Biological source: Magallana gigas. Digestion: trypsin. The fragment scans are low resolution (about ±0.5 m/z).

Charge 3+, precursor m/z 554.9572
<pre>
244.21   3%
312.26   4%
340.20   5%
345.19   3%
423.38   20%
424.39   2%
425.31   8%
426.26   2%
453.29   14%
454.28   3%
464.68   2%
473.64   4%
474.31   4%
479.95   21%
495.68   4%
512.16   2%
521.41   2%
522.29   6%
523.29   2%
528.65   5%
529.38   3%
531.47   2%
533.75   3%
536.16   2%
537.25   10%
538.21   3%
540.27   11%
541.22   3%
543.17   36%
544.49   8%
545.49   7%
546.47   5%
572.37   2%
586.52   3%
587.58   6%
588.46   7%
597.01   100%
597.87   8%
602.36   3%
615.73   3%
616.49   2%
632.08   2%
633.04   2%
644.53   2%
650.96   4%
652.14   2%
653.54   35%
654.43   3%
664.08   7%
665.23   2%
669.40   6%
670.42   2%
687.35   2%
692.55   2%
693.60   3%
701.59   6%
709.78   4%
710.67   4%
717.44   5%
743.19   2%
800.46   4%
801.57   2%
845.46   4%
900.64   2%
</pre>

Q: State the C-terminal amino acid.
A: K = lysine.

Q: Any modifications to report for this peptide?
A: Negative.

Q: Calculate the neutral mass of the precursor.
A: 1661.850 Da, calculated as (m/z − 1.00728) × 3.

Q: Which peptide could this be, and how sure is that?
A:
#1 EDILSFIKDQETPK (very strong)

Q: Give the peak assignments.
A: 244.21 (y2+), 340.20 (b3-H2O+), 345.19 (y3+), 423.38 (y7++), 453.29 (b4-H2O+), 454.28 (b4-H2O+ 13C), 474.31 (y4+), 479.95 (y8++), 540.27 (b5-H2O+), 541.22 (b5-H2O+ 13C), 544.49 (y9-H2O++), 597.01 (y10++), 602.36 (y5+), 653.54 (y11++), 717.44 (y6+), 845.46 (y7+)

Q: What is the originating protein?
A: Dihydrolipoamide acetyltransferase component of pyruvate dehydrogenase complex (A0A8W8IKB9), residues 203 to 216 (other genes whose proteins hold it: 3).

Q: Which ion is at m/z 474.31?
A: m/z 474.31 is y4+: the last 4 residues (ETPK), charge 1+.

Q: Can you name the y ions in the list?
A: y2, y3, y4, y5, y6, y7, y8, y10 and y11.

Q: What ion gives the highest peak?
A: That's y10++ at m/z 597.01, in other words the last 10 residues (SFIKDQETPK), charge 2+.